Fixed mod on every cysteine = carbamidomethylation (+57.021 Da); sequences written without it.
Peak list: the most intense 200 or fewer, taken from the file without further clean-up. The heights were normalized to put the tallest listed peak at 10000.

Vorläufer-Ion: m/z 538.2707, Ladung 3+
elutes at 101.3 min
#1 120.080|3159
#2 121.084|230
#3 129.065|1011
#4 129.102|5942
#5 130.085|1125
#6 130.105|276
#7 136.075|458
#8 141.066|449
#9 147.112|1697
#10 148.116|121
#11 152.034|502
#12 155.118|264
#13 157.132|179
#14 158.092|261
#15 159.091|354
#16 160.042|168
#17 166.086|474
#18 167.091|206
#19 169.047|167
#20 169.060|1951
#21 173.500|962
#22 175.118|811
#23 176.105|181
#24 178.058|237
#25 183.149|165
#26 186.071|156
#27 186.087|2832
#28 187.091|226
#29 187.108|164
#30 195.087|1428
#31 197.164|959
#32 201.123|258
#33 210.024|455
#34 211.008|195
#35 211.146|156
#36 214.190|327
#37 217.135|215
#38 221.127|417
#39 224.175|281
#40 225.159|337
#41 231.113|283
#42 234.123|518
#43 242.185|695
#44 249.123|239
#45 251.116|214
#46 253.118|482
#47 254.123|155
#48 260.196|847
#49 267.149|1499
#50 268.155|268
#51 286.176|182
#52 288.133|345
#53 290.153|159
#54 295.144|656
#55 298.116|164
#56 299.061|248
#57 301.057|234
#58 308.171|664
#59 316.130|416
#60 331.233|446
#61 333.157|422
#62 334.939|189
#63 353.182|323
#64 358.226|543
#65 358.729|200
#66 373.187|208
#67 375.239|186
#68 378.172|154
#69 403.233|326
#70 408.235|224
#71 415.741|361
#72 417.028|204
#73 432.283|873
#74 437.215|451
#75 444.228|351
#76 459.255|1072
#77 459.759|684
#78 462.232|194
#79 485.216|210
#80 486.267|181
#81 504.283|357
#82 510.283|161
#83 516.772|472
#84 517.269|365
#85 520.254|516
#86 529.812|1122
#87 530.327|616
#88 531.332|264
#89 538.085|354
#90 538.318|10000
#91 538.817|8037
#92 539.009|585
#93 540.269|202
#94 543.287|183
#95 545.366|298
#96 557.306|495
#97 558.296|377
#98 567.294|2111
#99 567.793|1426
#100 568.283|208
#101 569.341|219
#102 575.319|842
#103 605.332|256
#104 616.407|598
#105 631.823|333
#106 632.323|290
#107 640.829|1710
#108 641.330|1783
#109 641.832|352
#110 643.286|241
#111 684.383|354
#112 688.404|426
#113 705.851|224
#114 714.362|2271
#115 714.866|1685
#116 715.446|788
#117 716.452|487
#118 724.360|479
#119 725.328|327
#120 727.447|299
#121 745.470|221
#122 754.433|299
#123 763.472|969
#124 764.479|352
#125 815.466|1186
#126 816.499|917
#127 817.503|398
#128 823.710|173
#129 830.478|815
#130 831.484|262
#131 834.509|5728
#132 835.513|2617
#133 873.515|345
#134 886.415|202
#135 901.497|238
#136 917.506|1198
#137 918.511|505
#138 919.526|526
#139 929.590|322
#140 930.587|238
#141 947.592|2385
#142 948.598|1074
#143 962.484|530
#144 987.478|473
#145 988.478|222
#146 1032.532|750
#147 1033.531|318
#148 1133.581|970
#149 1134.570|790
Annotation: y_1 = 147.11, y_2 = 260.20, y_6 = 715.45, y_6++ = 358.23, y_7 = 830.48, y_7++ = 415.74, y_8 = 917.51, y_8++ = 459.26, y_9 = 1032.53, y_9++ = 516.77, y_10 = 1133.58, y_10++ = 567.29, y_11++ = 640.83, y_12++ = 714.36, b_2 = 186.09, b_3 = 333.16, y_1-H2O = 129.10, y_1-NH3 = 130.09, y_2-H2O = 242.19, y_10-H2O++ = 558.30, y_11-H2O++ = 631.82, y_12-NH3++ = 705.85, b_2-NH3 = 169.06, b_3-NH3 = 316.13, b_13-NH3++ = 725.33, a_2 = 158.09, imm(F) = 120.08, imm(F) iso1 = 121.08, y_1-H2O iso1 = 130.11, y_1 iso1 = 148.12, b_2 iso1 = 187.09, y_6++ iso1 = 358.73, y_8++ iso1 = 459.76, y_9++ iso1 = 517.27, y_10++ iso1 = 567.79, y_11-H2O++ iso1 = 632.32, y_11++ iso1 = 641.33, y_11++ iso2 = 641.83, y_12++ iso1 = 714.87, y_6 iso1 = 716.45, y_7 iso1 = 831.48, y_8 iso1 = 918.51, y_9 iso1 = 1033.53
Assignment: GQFFTDSN[Deamidated]GREILK (confidence 99%)
Molecular formula: C71H109N19O24; Precursor mass error: +0.6 ppm; Explained intensity: 38%; Protein's organism: Mus musculus

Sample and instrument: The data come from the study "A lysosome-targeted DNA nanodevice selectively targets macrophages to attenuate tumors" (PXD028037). Organism of origin: Mus musculus. Proteins were proteolysed with trypsin. Which instrument and fragmentation? Orbitrap Fusion Lumos and HCD.